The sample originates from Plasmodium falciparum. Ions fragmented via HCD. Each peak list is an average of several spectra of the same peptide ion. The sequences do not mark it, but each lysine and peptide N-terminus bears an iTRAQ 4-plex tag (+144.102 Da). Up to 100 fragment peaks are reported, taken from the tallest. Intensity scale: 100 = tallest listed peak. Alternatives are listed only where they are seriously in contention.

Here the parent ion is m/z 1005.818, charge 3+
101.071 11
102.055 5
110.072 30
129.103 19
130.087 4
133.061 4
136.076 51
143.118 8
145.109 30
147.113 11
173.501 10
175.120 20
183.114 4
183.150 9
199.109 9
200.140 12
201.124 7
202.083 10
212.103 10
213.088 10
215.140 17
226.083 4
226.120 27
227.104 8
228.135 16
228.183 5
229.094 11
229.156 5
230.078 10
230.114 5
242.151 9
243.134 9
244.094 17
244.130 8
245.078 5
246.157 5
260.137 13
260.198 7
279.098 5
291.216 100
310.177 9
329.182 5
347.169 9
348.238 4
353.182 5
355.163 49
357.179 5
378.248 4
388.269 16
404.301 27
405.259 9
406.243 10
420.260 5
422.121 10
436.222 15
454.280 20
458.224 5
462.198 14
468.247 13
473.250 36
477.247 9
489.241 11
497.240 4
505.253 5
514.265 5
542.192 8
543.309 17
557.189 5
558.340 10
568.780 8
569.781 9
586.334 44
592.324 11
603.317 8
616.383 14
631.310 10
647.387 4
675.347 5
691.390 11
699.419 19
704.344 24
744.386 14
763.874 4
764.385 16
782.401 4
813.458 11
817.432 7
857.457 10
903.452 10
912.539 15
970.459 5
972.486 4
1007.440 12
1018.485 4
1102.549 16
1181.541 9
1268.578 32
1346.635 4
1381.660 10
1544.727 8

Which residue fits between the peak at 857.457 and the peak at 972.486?
The gap is 115.029, which matches aspartate (D), residue mass 115.027.

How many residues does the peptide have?
Number of residues: 24.

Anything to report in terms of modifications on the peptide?
No modification to report.

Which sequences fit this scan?
DVNLINSSDINLEDNNEDISNHDK, almost certain

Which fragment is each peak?
immonium E	102.055
immonium H	110.072
cleaved tag	145.109
b1+	260.137
y1+	291.216
y4++	329.182
internal-NLE	357.179
y2+	406.243
b3+	473.250
y3+	543.309
a4+	558.340
b4+	586.334
b5+	699.419
y5+	744.386
b6+	813.458
y6+	857.457
y7+	972.486
b9+	1102.549

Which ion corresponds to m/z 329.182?
The ion y4++ accounts for m/z 329.182: the last 4 residues (NHDK), charge 2+.

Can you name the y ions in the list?
y1, y2, y3, y4, y5, y6 and y7.

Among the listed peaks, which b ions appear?
b1, b3, b4, b5, b6 and b9.